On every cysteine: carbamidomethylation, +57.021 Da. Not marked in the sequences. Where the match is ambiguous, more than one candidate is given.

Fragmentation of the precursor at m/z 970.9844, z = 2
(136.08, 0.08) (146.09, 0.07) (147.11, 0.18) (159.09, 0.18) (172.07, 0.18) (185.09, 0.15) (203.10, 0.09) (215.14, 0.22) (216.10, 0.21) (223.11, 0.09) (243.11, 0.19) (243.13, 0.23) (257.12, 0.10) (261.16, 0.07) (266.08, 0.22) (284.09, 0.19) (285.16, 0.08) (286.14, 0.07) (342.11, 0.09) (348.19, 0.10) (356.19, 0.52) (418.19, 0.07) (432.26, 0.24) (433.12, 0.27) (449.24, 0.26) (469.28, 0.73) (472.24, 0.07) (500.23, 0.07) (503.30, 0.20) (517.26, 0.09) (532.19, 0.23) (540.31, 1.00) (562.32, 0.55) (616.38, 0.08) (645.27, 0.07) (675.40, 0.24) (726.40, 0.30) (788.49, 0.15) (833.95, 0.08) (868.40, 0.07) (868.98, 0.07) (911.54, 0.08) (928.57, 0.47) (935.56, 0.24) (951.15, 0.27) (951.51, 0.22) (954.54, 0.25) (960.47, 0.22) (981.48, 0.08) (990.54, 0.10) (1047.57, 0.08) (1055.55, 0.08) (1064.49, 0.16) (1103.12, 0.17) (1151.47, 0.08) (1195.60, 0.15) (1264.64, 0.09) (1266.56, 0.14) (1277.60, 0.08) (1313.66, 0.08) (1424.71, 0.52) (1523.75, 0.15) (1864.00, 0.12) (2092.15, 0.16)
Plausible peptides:
#1 TTTNVCDDVFLILTSNK (near certain, 99%)
Mods: only the fixed ones | Molecular formula: C83H137N21O30S | Monoisotopic mass: 1939.9561 Da | Share of listed intensity explained: 25% | Backbone bonds with an ion: 11 of 16 | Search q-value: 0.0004 | Measured neutral mass: 1939.954 Da | Order taken from the database: T3-N4, C6-V9
Peak annotations:
ion	m/z
y(1)	147.11
y(2)	261.16
y(3)	348.19
y(4)	449.24
y(5)	562.32
y(6)	675.40
y(7)	788.49
y(8)	935.56
y(12)	1424.71
b(2)	203.10
b(4)	418.19
b(5)	517.26
b(11)	1266.56
b(2)-H2O	185.09
b(3)-H2O	286.14
b(5)-NH3	500.23

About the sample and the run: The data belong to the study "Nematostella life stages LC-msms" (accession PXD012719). Organism: Nematostella vectensis. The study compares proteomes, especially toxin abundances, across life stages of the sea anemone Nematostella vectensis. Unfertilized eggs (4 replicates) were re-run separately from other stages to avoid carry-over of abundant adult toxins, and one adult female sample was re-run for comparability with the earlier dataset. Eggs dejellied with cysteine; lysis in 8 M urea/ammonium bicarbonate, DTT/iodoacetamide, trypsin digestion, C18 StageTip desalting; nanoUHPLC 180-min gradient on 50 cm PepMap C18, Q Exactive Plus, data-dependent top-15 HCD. Protein digestion was performed with trypsin. Fragment peaks have been charge-reduced to 1+ wherever their charge could be determined.